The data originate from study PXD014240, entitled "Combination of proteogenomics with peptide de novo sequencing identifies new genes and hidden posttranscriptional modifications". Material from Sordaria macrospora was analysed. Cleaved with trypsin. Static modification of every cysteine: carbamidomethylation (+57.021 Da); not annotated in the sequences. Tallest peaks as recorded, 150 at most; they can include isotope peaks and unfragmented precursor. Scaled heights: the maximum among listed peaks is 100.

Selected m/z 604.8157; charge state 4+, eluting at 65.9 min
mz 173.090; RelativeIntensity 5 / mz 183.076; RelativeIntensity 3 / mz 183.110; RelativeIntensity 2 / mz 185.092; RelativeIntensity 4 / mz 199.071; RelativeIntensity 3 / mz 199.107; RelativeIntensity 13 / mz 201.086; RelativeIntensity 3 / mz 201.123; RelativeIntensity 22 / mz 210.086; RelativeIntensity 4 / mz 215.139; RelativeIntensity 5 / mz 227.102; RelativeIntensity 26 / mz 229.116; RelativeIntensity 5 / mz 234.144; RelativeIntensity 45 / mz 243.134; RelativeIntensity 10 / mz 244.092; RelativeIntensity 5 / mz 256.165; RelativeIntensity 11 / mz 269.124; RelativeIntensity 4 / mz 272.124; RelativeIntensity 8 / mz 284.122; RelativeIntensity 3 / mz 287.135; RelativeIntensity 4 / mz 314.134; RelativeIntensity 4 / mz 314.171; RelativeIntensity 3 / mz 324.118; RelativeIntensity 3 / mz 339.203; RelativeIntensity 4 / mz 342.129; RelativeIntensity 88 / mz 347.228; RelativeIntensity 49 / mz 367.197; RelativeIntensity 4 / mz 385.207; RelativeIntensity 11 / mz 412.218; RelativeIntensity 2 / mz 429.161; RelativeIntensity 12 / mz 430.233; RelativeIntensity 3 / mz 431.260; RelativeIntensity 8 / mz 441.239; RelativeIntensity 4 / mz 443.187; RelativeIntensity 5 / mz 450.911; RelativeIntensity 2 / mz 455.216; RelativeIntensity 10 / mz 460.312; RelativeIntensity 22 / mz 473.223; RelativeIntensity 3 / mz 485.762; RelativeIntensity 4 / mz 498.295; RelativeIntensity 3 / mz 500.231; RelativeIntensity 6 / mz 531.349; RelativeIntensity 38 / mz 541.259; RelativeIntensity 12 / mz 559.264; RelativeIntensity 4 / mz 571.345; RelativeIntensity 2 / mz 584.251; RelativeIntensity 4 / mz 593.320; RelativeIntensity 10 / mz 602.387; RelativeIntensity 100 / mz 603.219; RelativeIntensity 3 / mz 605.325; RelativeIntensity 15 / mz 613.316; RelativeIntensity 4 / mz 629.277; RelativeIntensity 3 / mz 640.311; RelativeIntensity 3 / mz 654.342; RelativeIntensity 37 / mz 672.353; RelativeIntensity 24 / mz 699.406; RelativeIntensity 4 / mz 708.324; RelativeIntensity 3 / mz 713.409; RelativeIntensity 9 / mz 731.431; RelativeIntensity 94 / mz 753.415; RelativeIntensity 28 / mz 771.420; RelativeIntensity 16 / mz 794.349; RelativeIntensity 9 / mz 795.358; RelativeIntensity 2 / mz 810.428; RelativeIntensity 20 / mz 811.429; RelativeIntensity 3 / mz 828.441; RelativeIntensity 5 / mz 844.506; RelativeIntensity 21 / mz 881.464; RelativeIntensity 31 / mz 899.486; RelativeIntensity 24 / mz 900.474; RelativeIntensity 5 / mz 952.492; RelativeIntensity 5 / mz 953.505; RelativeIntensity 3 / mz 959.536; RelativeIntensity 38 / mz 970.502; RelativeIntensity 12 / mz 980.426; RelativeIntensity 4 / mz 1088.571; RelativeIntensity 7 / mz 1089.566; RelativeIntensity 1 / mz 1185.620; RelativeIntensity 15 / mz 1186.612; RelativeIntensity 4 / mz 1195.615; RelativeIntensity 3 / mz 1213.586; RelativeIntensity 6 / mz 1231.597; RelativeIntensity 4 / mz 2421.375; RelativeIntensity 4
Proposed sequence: EATKEIVGAASSSPEDLEAAILSK - very high, 99%
Modifications: none
Chemical formula: C103H174N26O40
Precursor error: -1.8 ppm
Matched intensity: 88%
Cleavages seen: 18 of 23
Source protein: Saccharopine dehydrogenase [NADP(+), L-glutamate-forming] (SMACR_02595, A0A8S9A061)
Residues: 273-296
Residues whose order the peaks leave open: E1-A2, T3-K4, S23-K24
Explained peaks: 173.090 (a_2) | 183.076 (b_2-H2O) | 183.110 (LS-H2O internal) | 185.092 (SP internal) | 199.107 (PE-CO internal) | 201.086 (b_2) | 201.123 (LS internal) | 215.139 (EI-CO internal) | 227.102 (PE internal) | 229.116 (DL internal) | 234.144 (y_2) | 243.134 (EI internal) | 256.165 (AAI internal) | 272.124 (SSP internal) | 284.122 (b_3-H2O) | 287.135 (GAAS internal) | 314.134 (SPE internal) | 314.171 (LEA internal) | 324.118 (PED-H2O internal) | 342.129 (PED internal) | 347.228 (y_3) | 385.207 (LEAA internal) | 412.218 (b_4-H2O) | 429.161 (SPED internal) | 430.233 (b_4) | 441.239 (b_9-H2O²⁺) | 460.312 (y_4) | 485.762 (b_10²⁺) | 531.349 (y_5) | 541.259 (b_5-H2O) | 559.264 (b_5) | 584.251 (PEDLE internal) | 593.320 (y_11²⁺) | 602.387 (y_6) | 654.342 (b_6-H2O) | 672.353 (b_6) | 713.409 (y_7-H2O) | 731.431 (y_7) | 753.415 (b_7-H2O) | 771.420 (b_7) | 810.428 (b_8-H2O) | 811.429 (b_8-H2O M+1) | 828.441 (b_8) | 844.506 (y_8) | 881.464 (b_9-H2O) | 899.486 (b_9) | 952.492 (b_10-H2O) | 959.536 (y_9) | 970.502 (b_10) | 1088.571 (y_10) | 1089.566 (y_10 M+1) | 1185.620 (y_11) | 1213.586 (b_13-H2O) | 1231.597 (b_13)